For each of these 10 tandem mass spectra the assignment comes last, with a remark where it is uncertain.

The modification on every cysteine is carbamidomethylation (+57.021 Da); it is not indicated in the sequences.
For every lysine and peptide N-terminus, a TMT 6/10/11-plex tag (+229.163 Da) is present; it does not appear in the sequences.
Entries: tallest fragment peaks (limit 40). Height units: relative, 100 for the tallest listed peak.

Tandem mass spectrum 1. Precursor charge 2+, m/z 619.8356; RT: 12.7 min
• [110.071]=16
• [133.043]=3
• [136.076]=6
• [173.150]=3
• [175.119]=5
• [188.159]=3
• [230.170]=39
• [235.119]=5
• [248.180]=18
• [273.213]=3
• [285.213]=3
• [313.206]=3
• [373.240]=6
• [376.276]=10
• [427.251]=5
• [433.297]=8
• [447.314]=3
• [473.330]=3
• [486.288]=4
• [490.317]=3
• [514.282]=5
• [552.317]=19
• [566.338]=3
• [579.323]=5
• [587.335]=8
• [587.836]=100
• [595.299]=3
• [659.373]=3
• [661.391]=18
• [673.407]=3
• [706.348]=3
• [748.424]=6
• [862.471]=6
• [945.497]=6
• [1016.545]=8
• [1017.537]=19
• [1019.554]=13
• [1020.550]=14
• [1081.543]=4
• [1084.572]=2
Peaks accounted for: y1 376.276, y2 433.297, y4 661.391, y5 748.424, y6 862.471, b2-CH4SO 427.251, b3-CH4SO 514.282, p-CH4SO^2 587.836, whole tag 230.170
Candidates:
#1 M[Oxidation]NSPMGK, probability 90%
Modified residues: oxidation on M1
Molecular formula: C46[13C]8H93N11[15N]2O15S2

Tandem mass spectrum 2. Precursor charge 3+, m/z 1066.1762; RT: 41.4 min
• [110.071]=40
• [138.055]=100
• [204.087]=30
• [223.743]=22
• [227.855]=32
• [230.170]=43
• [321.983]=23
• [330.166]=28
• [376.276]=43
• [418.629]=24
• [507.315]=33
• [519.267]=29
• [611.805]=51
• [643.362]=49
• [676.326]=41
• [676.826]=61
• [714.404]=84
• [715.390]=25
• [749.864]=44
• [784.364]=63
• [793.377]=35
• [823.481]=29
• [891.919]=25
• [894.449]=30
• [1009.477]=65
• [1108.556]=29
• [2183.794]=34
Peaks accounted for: y1 376.276, b4 643.362, b5 714.404, b8^2 519.267, b10^2 611.805, b11^2 676.326, b12^2 749.864, b13^2 793.377, b13-H2O^2 784.364, Imm-H 110.071, whole tag 230.170, b11^2 13C 676.826
Candidates:
#1 ADVQAHGEGQEFSITCLVDEEEM[Oxidation]K, probability 90%
Modified residues: oxidation on M23
Molecular formula: C129[13C]8H216N32[15N]2O49S2

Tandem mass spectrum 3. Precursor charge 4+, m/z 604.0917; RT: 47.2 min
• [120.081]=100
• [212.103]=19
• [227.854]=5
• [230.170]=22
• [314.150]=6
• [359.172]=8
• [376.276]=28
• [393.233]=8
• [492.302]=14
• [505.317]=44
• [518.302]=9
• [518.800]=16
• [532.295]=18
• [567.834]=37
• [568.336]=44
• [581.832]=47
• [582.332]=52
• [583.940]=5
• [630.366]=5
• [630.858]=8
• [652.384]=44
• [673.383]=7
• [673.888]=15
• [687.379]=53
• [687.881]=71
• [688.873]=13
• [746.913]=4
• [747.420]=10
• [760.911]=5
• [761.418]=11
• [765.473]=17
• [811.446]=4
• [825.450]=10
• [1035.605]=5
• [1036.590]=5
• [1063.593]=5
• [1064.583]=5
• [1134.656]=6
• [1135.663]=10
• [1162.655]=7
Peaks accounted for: y1 376.276, y2 505.317, y3 652.384, y4 765.473, b1 393.233, b2 492.302, b8 1063.593, b8^2 532.295, b9 1162.655, b9^2 581.832, b11^2 687.379, b12^2 760.911, a9 1134.656, PN internal 212.103, PNF internal 359.172, Imm-F 120.081, whole tag 230.170, b9^2 13C 582.332, b11^2 13C 687.881
Candidates:
#1 YVRPGGGFVPNFQLFEK, probability 99%
Modified residues: only the fixed ones
Molecular formula: C110[13C]8H175N25[15N]2O27

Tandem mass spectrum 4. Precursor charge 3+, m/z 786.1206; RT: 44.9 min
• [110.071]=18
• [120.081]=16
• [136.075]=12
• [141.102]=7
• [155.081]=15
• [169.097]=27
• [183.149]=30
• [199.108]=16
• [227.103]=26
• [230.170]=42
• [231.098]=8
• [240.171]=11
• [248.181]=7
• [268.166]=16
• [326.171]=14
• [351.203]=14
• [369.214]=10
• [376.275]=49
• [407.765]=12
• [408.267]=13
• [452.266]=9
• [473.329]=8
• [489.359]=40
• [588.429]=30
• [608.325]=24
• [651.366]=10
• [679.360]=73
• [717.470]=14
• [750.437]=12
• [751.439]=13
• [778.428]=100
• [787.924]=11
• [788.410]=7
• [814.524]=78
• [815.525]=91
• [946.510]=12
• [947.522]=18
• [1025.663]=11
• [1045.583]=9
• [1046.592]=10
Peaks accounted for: y1 376.275, y2 489.359, y3 588.429, y4 717.470, y5 814.524, y5^2 407.765, b3 608.325, b4 679.360, b5 778.428, b7 946.510, b8 1045.583, a2 452.266, a4 651.366, a5 750.437, PA-CO internal 141.102, GP internal 155.081, PA internal 169.097, PE-CO internal 199.108, PE internal 227.103, TE internal 231.098, AVP internal 268.166, PEV internal 326.171, PAVT internal 369.214, Imm-Y 136.075, whole tag 230.170, b8 13C 1046.592
Candidates:
#1 YSQAVPAVTEGPIPEVLK, probability 99%
Modified residues: only the fixed ones
Molecular formula: C103[13C]8H180N22[15N]2O31

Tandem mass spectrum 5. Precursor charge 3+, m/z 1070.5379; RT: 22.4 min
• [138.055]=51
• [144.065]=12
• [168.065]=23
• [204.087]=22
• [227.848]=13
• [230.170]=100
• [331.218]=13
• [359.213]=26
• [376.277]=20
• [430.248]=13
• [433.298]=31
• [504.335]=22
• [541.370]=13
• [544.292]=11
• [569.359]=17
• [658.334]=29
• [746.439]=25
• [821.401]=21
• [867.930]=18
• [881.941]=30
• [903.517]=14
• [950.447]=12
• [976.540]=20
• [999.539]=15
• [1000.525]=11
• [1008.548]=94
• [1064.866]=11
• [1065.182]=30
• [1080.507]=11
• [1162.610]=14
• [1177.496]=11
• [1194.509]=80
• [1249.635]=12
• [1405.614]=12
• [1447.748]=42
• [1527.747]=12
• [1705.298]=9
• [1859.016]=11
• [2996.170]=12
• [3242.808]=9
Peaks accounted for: y1 376.277, y2 433.298, y3 504.335, y5 746.439, y7 976.540, y8 1162.610, y9 1249.635, y11 1447.748, y14^2 1008.548, b1 359.213, b2 430.248, b3 544.292, b4 658.334, b5 821.401, b6 950.447, b8 1194.509, b10 1405.614, b11^2 881.941, y14-H2O^2 999.539, b8-NH3 1177.496, a1 331.218, p-NH3^3 1064.866, PNK internal 569.359, whole tag 230.170
Candidates:
#1 EANNYEEDPNKPTSWTENQAGK, probability 99%
Modified residues: only the fixed ones
Molecular formula: C130[13C]12H216N33[15N]3O48

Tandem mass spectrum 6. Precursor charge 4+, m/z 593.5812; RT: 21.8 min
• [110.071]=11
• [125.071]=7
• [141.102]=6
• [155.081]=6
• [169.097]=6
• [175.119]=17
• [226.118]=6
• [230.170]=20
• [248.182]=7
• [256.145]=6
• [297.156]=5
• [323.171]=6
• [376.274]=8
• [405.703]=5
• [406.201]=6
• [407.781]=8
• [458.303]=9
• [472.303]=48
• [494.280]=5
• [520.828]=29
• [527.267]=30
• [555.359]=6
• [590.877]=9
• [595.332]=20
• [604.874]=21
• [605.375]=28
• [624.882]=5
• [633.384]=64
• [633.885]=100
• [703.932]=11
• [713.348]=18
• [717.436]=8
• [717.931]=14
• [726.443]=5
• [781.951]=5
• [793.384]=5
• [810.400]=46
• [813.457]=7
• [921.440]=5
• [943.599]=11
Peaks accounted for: y1 175.119, y5 527.267, y6 713.348, y7 810.400, y7^2 405.703, b3^2 407.781, b4 943.599, b4^2 472.303, b5^2 520.828, b7^2 604.874, b8^2 633.384, b10^2 717.436, y8-NH3 921.440, PA-CO internal 141.102, GP internal 155.081, PA internal 169.097, QP internal 226.118, PAQ internal 297.156, PPAG internal 323.171, Imm-H 110.071, whole tag 230.170, b7^2 13C 605.375
Candidates:
#1 NLKEPPAGPAQPWGGTHR, probability 99%
Modified residues: only the fixed ones
Molecular formula: C101[13C]8H169N29[15N]2O28

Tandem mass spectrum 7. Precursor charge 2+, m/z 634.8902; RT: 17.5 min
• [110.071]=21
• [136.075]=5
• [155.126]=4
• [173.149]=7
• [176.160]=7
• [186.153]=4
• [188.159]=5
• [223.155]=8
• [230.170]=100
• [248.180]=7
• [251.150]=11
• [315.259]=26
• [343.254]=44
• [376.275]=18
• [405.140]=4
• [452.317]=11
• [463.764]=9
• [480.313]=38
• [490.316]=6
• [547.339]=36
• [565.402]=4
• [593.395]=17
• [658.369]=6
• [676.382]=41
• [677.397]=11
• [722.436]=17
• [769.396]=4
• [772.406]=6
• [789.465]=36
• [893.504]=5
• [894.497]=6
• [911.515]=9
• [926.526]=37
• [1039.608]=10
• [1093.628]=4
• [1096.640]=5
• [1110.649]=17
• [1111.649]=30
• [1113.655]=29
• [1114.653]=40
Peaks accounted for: y1 376.275, y2 490.316, y3 547.339, y4 676.382, y5 789.465, y6 926.526, y6^2 463.764, b1 343.254, b2 480.313, b3 593.395, b4 722.436, b6 893.504, y4-H2O 658.369, a1 315.259, a2 452.317, a3 565.402, HL-CO internal 223.155, HL internal 251.150, Imm-H 110.071, whole tag 230.170
Candidates:
#1 LHLEGNK, probability 99%
Modified residues: only the fixed ones
Molecular formula: C51[13C]8H99N13[15N]2O15

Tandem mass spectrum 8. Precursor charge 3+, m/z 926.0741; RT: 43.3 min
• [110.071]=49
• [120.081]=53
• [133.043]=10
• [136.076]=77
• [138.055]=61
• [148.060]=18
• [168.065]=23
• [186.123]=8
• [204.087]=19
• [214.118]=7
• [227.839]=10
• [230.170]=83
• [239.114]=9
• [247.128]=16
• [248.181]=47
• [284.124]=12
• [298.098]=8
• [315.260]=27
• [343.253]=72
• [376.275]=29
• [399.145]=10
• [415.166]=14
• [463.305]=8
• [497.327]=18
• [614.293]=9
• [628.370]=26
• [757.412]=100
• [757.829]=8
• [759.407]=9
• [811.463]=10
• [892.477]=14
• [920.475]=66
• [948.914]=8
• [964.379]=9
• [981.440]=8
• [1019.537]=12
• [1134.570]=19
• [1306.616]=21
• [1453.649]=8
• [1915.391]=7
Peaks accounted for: y1 148.060, y2 247.128, b1 343.253, b3 497.327, b4 628.370, b5 757.412, b6 920.475, b7 1019.537, b8 1134.570, b10 1306.616, b15-H2O^2 981.440, a1 315.260, a6 892.477, NV-CO internal 186.123, NV internal 214.118, HT internal 239.114, CH internal 298.098, CHT internal 399.145, PGME internal 415.166, Imm-H 110.071, Imm-F 120.081, Imm-C(cam) 133.043, Imm-Y 136.076, whole tag 230.170
Candidates:
#1 LPGMEYVDGDFQCHTFDSSNVE, probability 90%
Modified residues: only the fixed ones
Molecular formula: C117[13C]4H175N28[15N]O42S2

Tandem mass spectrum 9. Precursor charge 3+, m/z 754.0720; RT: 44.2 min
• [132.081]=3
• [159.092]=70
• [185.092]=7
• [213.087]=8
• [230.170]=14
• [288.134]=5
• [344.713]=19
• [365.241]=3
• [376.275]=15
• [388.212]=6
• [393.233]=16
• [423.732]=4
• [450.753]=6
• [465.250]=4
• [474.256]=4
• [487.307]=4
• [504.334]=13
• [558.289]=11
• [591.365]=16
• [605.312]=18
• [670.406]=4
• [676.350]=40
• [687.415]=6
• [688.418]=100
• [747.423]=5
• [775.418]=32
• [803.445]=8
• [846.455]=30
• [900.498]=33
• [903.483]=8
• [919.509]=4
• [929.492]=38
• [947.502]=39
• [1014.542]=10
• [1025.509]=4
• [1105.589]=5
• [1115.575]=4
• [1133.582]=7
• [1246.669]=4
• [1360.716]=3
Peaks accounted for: y1 376.275, y2 504.334, y3 591.365, y4 688.418, y4^2 344.713, y5 803.445, y6 900.498, y6^2 450.753, y7 1014.542, b1 393.233, b3 605.312, b4 676.350, b5 775.418, b6 846.455, b7 947.502, b8 1133.582, b9 1246.669, b10 1360.716, y2-NH3 487.307, y4-H2O 670.406, b7-H2O 929.492, b8-H2O 1115.575, a1 365.241, a5 747.423, a7 919.509, a8 1105.589, PS internal 185.092, PD internal 213.087, TW internal 288.134, Imm-W 159.092, whole tag 230.170
Candidates:
#1 YPDAVATWLNPDPSQK, probability 99%
Modified residues: only the fixed ones
Molecular formula: C98[13C]8H160N22[15N]2O30

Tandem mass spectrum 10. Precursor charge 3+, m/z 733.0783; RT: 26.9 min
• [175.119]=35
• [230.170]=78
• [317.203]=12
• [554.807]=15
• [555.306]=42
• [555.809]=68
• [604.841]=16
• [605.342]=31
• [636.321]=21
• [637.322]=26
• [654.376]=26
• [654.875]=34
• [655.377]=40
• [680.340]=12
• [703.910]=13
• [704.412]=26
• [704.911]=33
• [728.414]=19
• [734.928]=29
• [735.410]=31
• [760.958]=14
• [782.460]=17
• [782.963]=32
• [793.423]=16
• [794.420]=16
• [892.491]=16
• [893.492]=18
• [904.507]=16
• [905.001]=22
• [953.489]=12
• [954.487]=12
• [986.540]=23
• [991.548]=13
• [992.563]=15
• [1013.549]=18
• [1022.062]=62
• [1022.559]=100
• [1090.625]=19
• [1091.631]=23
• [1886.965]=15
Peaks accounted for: y1 175.119, b4 636.321, b6^2 554.807, whole tag 230.170
Candidates:
#1 YGADKDVVVLTSSQTR, probability 60%
#2 none of these, probability 40%

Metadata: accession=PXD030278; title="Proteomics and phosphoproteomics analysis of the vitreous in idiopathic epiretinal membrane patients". The biological source of the sample is Homo sapiens. The study characterizes the vitreous proteome and phosphoproteome of patients with idiopathic epiretinal membrane, compared with patients with idiopathic macular hole as controls, to find fibrosis-related biomarkers and therapeutic targets. Samples were TMT-labelled and pooled, with parallel reaction monitoring used for verification. The sample: material: vitreous humor. Enzyme used for proteolysis: trypsin. Recorded with HCD fragmentation (instrument: Orbitrap Exploris 480).